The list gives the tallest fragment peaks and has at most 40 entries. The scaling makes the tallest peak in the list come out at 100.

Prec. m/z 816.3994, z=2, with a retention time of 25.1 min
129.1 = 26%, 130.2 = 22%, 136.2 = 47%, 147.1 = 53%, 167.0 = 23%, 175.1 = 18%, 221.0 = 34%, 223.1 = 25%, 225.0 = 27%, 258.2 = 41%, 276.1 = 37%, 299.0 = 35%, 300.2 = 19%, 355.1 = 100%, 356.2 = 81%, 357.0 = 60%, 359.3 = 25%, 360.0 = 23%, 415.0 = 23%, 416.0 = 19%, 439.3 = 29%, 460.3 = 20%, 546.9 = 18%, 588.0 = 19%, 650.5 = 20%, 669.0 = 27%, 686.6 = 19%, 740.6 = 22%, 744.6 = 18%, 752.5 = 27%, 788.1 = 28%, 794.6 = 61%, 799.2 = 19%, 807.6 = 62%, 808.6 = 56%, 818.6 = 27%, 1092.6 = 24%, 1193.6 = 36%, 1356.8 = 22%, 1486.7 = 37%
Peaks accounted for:
147.1 → y1 +K
276.1 → y2 +E
439.3 → y3 +Y
359.3 → b3 +TTR
460.3 → b4 +T
1092.6 → b10
546.9 → b10^2+
1193.6 → b11 +T
1356.8 → b12 +Y
129.1 → y1-18
258.2 → y2-18
175.1 → a2
807.6 → parent-18^2+
136.2 → immonium Y
First choice: TTRTPEVSGYTYEK
Est. probability: 99%
Formula: C71H110N18O26
Cleavages seen: 6 of 13
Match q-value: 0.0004
Protein: Microtubule-associated protein 1B (Map1b, P14873)
Taxon: Mus musculus
Residues whose order the peaks leave open: T1-R3, P5-Y10

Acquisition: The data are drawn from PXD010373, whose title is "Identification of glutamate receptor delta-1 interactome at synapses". Organism(s): Mus musculus. Peptides were generated by digestion with trypsin. Precursors were fragmented using HCD; instrument: Orbitrap Fusion Lumos. Fragments were measured at unit resolution, so match them within 0.5 m/z.